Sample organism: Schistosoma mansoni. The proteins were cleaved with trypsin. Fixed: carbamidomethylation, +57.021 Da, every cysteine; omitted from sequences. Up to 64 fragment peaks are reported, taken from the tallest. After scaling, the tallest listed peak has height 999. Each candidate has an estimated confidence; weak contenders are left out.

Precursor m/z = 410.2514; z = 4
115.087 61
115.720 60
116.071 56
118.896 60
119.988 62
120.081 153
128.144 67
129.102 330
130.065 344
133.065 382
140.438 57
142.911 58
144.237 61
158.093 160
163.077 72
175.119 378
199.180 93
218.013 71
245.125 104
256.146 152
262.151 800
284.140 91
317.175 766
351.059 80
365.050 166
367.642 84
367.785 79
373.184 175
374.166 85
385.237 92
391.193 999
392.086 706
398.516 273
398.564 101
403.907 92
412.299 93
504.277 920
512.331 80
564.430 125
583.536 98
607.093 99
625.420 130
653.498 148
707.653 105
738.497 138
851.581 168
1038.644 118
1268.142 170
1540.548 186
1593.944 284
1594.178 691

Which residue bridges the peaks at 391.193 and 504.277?
For a gap of 113.084, the match is leucine or isoleucine (L/I), with residue mass 113.084.

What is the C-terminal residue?
R, that is, arginine.

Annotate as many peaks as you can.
{"y1 +R": 175.119, "y2 +S": 262.151, "y3 +E": 391.193, "y4 +L": 504.277, "b4": 512.331, "b5 +L": 625.420, "b6 +L": 738.497, "b7 +L": 851.581, "y1-NH3": 158.093, "y2-NH3": 245.125, "y3-H2O": 373.184, "y3-NH3": 374.166}

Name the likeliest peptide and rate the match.
  NRLKLLLPWLESR (high)

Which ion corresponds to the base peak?
m/z 391.193 is assigned as y3, that is, the last 3 residues (ESR), charge 1+.